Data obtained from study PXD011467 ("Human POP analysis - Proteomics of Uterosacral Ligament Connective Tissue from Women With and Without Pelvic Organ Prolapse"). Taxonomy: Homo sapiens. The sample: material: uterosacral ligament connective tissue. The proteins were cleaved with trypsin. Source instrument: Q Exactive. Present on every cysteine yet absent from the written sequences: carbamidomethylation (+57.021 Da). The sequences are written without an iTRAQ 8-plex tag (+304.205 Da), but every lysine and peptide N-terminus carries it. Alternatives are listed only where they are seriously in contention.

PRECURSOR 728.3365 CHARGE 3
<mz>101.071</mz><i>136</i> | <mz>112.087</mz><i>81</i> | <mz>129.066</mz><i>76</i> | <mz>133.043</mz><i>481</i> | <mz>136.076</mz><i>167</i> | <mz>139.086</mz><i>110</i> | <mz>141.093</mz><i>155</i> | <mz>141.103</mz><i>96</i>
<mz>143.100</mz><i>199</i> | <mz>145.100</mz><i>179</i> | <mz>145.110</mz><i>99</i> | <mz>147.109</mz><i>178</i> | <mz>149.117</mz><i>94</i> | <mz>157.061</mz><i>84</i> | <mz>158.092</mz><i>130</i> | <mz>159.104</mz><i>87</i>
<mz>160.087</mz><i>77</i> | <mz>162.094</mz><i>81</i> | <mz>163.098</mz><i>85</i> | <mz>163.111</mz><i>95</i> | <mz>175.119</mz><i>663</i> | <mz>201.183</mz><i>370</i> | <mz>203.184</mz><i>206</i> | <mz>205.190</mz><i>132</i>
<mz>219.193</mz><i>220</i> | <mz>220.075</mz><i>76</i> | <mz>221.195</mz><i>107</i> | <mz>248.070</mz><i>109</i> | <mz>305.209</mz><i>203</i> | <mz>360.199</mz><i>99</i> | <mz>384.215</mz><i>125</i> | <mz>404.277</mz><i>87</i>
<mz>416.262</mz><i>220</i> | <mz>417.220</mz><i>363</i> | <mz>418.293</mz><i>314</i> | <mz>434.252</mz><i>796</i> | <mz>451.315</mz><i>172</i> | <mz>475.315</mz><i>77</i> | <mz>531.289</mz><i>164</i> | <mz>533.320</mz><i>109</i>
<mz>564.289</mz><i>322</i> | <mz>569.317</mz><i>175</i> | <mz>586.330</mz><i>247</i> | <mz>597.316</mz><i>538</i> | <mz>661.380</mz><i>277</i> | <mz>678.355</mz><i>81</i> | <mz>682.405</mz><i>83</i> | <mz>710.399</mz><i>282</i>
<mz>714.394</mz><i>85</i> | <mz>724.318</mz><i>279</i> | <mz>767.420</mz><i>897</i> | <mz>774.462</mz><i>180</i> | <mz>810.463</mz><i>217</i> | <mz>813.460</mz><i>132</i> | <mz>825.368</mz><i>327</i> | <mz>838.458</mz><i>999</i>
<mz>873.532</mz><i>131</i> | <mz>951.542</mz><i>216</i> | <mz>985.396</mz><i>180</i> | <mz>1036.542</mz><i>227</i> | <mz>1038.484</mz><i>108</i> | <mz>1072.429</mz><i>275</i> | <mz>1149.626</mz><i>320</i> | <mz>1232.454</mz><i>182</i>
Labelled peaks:
y(1) +R: 175.119
y(3) +GQ: 360.199
y(4) +G: 417.220
y(5) +F: 564.289
y(6) +C: 724.318
y(7) +T: 825.368
y(8) +C: 985.396
y(9) +S: 1072.429
y(10) +C: 1232.454
b(1) +E: 434.252
b(2) +Y: 597.316
b(3) +L: 710.399
b(4) +G: 767.420
b(5) +A: 838.458
b(6) +I: 951.542
y(1)-NH3: 158.092
a(2): 569.317
a(3): 682.405
a(5): 810.463
GA internal: 129.066
CS-CO internal: 220.075
CS internal: 248.070
immonium Q: 101.071
immonium R-NH3: 112.087
immonium C(cam): 133.043
immonium Y: 136.076
Top hit: EYLGAICSCTCFGGQR
Confidence: 99%
Chemical formula: C84[13C]7H143N26[15N]O29S3 | Error: -1.6 ppm | Share of listed intensity explained: 58% | Bonds covered: 14 of 15 | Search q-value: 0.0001 | Stretches of unproven order: G14-Q15